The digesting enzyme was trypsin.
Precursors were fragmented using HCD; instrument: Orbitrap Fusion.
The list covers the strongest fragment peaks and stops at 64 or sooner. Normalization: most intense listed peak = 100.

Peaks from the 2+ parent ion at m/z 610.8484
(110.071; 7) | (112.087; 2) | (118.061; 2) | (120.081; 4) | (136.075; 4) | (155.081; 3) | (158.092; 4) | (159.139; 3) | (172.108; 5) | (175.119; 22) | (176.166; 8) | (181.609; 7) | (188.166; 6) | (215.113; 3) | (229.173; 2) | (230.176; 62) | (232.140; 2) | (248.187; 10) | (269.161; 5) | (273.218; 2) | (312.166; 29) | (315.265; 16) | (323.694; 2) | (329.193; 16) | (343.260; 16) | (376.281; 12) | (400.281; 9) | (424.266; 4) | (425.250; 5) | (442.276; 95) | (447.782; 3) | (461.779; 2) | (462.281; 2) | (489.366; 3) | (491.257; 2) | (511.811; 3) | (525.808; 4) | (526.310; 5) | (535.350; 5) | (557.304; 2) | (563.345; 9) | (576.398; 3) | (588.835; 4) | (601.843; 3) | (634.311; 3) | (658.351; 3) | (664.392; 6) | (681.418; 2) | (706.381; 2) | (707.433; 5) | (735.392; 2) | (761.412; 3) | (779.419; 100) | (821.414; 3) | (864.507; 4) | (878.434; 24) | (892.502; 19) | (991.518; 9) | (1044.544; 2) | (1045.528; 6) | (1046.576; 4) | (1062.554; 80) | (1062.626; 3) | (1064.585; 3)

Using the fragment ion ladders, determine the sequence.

At charge 2+, a precursor m/z of 610.8484 gives a neutral mass of 1219.682 Da.

Reading the y ions from the C-terminus, with water plus a proton (19.018) as the start:
y1 175.119: +156.101 = R
y2 232.140: +57.021 = G
y3 329.193: +97.053 = P
y4 442.276: +113.083 = L/I
y5 557.304: +115.028 = D
y6 658.351: +101.047 = T
y7 821.414: +163.063 = Y
y8 878.434: +57.020 = G
From the last y ion up to MH+: 342.26 = L/I with the terminal +229.16

In the b series, reading runs from the N-terminus and begins at a proton (1.007):
b 664.392: +663.385 = an unresolved gap
b 779.419: +115.027 = D
b 892.502: +113.083 = L/I
b 1046.576: +154.074 = a gap, perhaps G + P
Last b ion to whole peptide (MH+, less water): 156.10 = R

Record: peptide (tmt)-IGYTDLPGR, matched; mass 1219.676 Da, calculated. Caveat: nothing in these steps tells L from I.

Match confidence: firm, 99%
Annotation: b5 at 779.419 | y4 at 442.276 | y3-NH3 at 312.166 | y8 at 878.434 | y1 at 175.119 | b6 at 892.502 | y3 at 329.193 | b4 at 664.392 | y4-NH3 at 425.250 | y4-H2O at 424.266 | a6 at 864.507 | y1-NH3 at 158.092 | immonium Y at 136.075 | b8 at 1046.576 | internal PG at 155.081 | precursor-H2O^2 at 601.843 | y6 at 658.351 | y7 at 821.414 | y2-NH3 at 215.113 | y5 at 557.304 | y2 at 232.140 | immonium R-NH3 at 112.087